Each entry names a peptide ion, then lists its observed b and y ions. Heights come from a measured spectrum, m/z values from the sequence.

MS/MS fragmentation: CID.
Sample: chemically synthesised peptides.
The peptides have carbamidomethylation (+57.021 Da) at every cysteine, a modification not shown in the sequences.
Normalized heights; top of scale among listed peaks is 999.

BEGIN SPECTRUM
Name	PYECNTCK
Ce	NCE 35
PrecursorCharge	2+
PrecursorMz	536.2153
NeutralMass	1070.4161
MZ, Rel. Int., assignment
261.123, 250, b2
261.621, 30, y4++
307.143, 90, y2
390.166, 160, b3
406.157, 20, y6++
408.191, 60, y3
487.689, 240, y7++
522.234, 110, y4
550.197, 30, b4
664.240, 40, b5
682.265, 370, y5
765.287, 20, b6
811.307, 999, y6
925.318, 40, b7
974.371, 320, y7
END SPECTRUM

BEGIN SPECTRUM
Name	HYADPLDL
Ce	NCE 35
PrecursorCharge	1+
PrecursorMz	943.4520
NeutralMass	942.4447
MZ, Rel. Int., assignment
301.130, 170, b2
372.167, 30, b3
457.266, 250, y4
487.194, 899, b4
572.293, 60, y5
584.246, 30, b5
643.330, 60, y6
697.330, 270, b6
806.393, 90, y7
812.357, 999, b7
END SPECTRUM

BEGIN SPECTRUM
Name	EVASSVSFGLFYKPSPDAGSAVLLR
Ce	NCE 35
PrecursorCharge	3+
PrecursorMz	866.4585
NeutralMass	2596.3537
MZ, Rel. Int., assignment
401.287, 20, y3
500.355, 180, y4
543.301, 10, y11++
571.393, 20, y5
573.288, 40, b6
591.828, 320, y12++
655.875, 440, y13++
658.425, 20, y6
660.320, 20, b7
708.364, 30, b13++
715.446, 100, y7
737.407, 360, y14++
756.890, 20, b14++
786.483, 80, y8
800.406, 20, b15++
807.388, 20, b8
810.941, 569, y15++
848.933, 110, b16++
895.994, 539, y17++
901.510, 30, y9
906.446, 10, b17++
941.965, 20, b18++
969.528, 310, y18++
970.475, 60, b19++
977.494, 30, b10
998.563, 170, y10
1013.044, 999, y19++
1013.991, 250, b20++
1062.578, 260, y20++
1085.595, 20, y11
1099.044, 20, b22++
1106.094, 300, y21++
1124.562, 40, b11
1149.610, 210, y22++
1182.648, 370, y12
1185.129, 230, y23++
1287.626, 70, b12
1415.721, 60, b13
1599.805, 10, b15
END SPECTRUM

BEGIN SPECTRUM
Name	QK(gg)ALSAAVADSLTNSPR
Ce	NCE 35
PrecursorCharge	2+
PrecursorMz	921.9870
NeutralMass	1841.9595
MZ, Rel. Int., assignment
272.172, 50, y2
359.204, 120, y3
371.204, 30, b2
442.241, 40, b3
445.222, 50, y8++
473.247, 220, y4
480.741, 10, y9++
530.275, 100, y10++
535.285, 20, b10++
555.325, 40, b4
574.294, 260, y5
578.801, 20, b11++
601.312, 30, y12++
635.344, 20, b12++
642.357, 30, b5
644.828, 20, y13++
685.867, 20, b13++
687.378, 130, y6
701.370, 30, y14++
713.394, 70, b6
736.889, 20, y15++
742.889, 20, b14++
774.410, 490, y7
784.431, 60, b7
786.405, 30, b15++
834.931, 30, b16++
857.958, 170, y16++
883.500, 140, b8
889.437, 440, y8
954.537, 60, b9
960.474, 999, y9
1059.543, 420, y10
1069.564, 90, b10
1130.580, 430, y11
1156.596, 30, b11
1201.617, 300, y12
1269.680, 50, b12
1288.649, 440, y13
1370.727, 20, b13
1401.733, 130, y14
1472.770, 210, y15
1484.770, 30, b14
1571.802, 30, b15
END SPECTRUM

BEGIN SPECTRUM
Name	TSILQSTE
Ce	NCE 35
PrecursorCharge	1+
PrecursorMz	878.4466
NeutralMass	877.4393
MZ, Rel. Int., assignment
302.171, 140, b3
336.140, 50, y3
415.255, 310, b4
464.199, 480, y4
543.314, 999, b5
577.283, 559, y5
630.346, 410, b6
690.367, 250, y6
731.393, 519, b7
777.399, 10, y7
END SPECTRUM

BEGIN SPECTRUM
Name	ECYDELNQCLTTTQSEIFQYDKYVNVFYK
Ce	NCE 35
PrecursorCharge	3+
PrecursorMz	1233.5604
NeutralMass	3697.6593
MZ, Rel. Int., assignment
457.245, 54, y3
556.313, 36, y4
588.308, 18, y9++
670.356, 91, y5
697.213, 36, b5
733.869, 36, y11++
769.424, 36, y6
807.404, 145, y12++
810.297, 54, b6
863.946, 109, y13++
924.340, 54, b7
928.467, 54, y14++
932.488, 91, y7
971.983, 272, y15++
1036.012, 182, y16++
1052.399, 91, b8
1060.583, 54, y8
1086.536, 472, y17++
1137.060, 726, y18++
1175.609, 91, y9
1187.584, 999, y19++
1212.430, 145, b9
1324.141, 908, y21++
1325.514, 763, b10
1338.673, 73, y10
1384.097, 18, b22++
1388.170, 490, y22++
1426.561, 54, b11
1465.628, 91, b23++
1466.731, 73, y11
1501.734, 472, y24++
1515.163, 36, b24++
1566.255, 54, y25++
1613.800, 109, y12
1621.718, 54, b26++
1623.769, 200, y26++
1628.657, 18, b13
1695.252, 18, b27++
1705.300, 182, y27++
1756.715, 18, b14
1776.784, 36, b28++
END SPECTRUM

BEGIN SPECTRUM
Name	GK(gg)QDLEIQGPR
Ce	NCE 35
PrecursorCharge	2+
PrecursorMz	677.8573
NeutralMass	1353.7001
MZ, Rel. Int., assignment
272.172, 80, y2
300.167, 250, b2
329.193, 589, y3
393.193, 30, b6++
428.225, 230, b3
457.252, 519, y4
513.764, 20, b8++
528.278, 20, y9++
542.275, 30, b9++
543.252, 190, b4
570.336, 639, y5
649.347, 300, y10++
656.336, 330, b5
699.378, 659, y6
785.379, 310, b6
812.462, 430, y7
898.463, 410, b7
927.489, 609, y8
1026.521, 519, b8
1055.548, 999, y9
1083.543, 110, b9
1180.596, 30, b10
END SPECTRUM

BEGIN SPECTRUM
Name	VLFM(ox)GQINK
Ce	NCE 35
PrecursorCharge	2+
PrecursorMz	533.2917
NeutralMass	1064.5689
MZ, Rel. Int., assignment
213.160, 190, b2
261.156, 120, y2
360.228, 60, b3
374.240, 70, y3
427.215, 999, y7++
483.758, 220, y8++
502.298, 30, y4
507.264, 100, b4
559.320, 210, y5
564.285, 20, b5
692.344, 80, b6
706.355, 200, y6
805.428, 120, b7
853.424, 789, y7
919.471, 60, b8
966.508, 30, y8
END SPECTRUM

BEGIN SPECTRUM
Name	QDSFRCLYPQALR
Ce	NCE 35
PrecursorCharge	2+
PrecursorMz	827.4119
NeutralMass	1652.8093
MZ, Rel. Int., assignment
584.352, 130, y5
588.819, 10, y9++
634.294, 10, b5
662.353, 30, y10++
683.814, 10, b11++
705.869, 999, y11++
747.415, 60, y6
763.383, 60, y12++
794.325, 50, b6
860.499, 30, y7
907.409, 20, b7
1020.530, 90, y8
1070.472, 90, b8
1295.584, 20, b10
1479.705, 40, b12
END SPECTRUM

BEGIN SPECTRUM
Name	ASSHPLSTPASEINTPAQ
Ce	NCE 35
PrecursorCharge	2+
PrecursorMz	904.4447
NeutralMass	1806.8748
MZ, Rel. Int., assignment
315.166, 330, y3
383.167, 40, b4
416.214, 90, y4
530.257, 50, y5
583.278, 10, b12++
593.304, 60, b6
643.341, 60, y6
680.336, 60, b7
696.841, 30, b14++
747.365, 190, b15++
772.384, 40, y7
781.384, 300, b8
795.892, 60, b16++
825.410, 40, y16++
831.410, 320, b17++
859.416, 40, y8
868.926, 110, y17++
878.437, 160, b9
949.474, 110, b10
1027.505, 300, y10
1036.506, 60, b11
1128.553, 60, y11
1165.548, 190, b12
1215.585, 30, y12
1278.632, 400, b13
1392.675, 250, b14
1425.722, 50, y14
1493.723, 999, b15
END SPECTRUM

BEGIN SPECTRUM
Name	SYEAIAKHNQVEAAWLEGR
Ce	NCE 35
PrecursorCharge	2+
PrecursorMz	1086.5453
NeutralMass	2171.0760
MZ, Rel. Int., assignment
361.183, 20, y3
380.145, 40, b3
451.182, 90, b4
474.267, 50, y4
564.266, 50, b5
579.799, 10, y10++
635.304, 50, b6
660.346, 110, y5
705.350, 80, y12++
731.383, 80, y6
763.398, 20, b7
769.397, 90, y13++
802.421, 190, y7
804.916, 160, y14++
849.915, 10, b15++
861.458, 80, y15++
896.976, 230, y16++
900.457, 10, b8
906.457, 10, b16++
931.463, 150, y8
961.498, 50, y17++
1014.500, 70, b9
1030.532, 140, y9
1043.029, 30, y18++
1142.559, 50, b10
1158.590, 100, y10
1241.627, 80, b11
1272.633, 450, y11
1370.670, 100, b12
1409.692, 999, y12
1441.707, 50, b13
1512.744, 70, b14
1537.787, 180, y13
1608.824, 170, y14
1698.823, 50, b15
1721.908, 20, y15
1811.907, 30, b16
1940.950, 50, b17
1997.972, 20, b18
END SPECTRUM

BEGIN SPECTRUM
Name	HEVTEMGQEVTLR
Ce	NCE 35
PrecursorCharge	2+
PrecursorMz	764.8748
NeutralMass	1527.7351
MZ, Rel. Int., assignment
267.109, 190, b2
288.203, 50, y2
364.158, 20, b6++
366.177, 130, b3
373.214, 60, y6++
389.251, 120, y3
392.668, 40, b7++
401.725, 30, y7++
456.698, 20, b8++
467.225, 40, b4
488.319, 160, y4
521.219, 30, b9++
531.766, 40, y9++
570.753, 20, b10++
582.290, 40, y10++
596.267, 150, b5
617.362, 210, y5
621.277, 40, b11++
677.819, 30, b12++
696.345, 60, y12++
727.308, 390, b6
745.420, 160, y6
784.329, 80, b7
802.442, 539, y7
912.388, 80, b8
933.482, 500, y8
1041.431, 130, b9
1062.525, 250, y9
1140.499, 120, b10
1163.573, 679, y10
1241.547, 60, b11
1262.641, 999, y11
1354.631, 50, b12
1391.683, 170, y12
END SPECTRUM